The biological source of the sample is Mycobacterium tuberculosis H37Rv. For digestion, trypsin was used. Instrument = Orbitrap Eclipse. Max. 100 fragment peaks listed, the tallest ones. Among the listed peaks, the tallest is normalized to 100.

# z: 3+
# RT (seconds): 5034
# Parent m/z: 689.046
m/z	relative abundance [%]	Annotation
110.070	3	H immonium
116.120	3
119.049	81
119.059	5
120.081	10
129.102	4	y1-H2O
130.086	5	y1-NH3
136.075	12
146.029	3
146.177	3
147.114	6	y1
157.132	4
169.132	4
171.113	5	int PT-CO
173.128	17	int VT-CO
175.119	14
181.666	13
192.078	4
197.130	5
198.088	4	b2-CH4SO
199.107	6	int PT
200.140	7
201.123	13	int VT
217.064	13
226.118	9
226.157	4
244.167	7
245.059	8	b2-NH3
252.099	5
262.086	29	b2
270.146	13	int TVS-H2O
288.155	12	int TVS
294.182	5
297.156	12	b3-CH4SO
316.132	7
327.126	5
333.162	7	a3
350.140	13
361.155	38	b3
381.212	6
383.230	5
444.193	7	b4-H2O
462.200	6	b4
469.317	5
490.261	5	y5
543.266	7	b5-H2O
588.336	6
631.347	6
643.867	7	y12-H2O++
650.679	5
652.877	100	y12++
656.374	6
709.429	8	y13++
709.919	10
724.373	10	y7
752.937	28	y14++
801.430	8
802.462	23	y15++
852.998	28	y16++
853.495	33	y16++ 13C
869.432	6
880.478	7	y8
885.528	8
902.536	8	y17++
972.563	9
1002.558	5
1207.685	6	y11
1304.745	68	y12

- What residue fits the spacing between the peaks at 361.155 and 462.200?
  The gap equals 101.045 and corresponds to threonine (T), which has a residue mass of 101.048.

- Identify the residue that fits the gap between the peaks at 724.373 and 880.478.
  The two peaks differ by 156.105; this matches arginine (R), residue mass 156.101.

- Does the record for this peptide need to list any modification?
  Yes, record oxidation on M1.

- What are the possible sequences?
  M(+15.99)NVTVSIPTILRPHTGGQK (0.99)

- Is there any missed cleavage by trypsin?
  None.

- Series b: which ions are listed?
  b2, b3 and b4.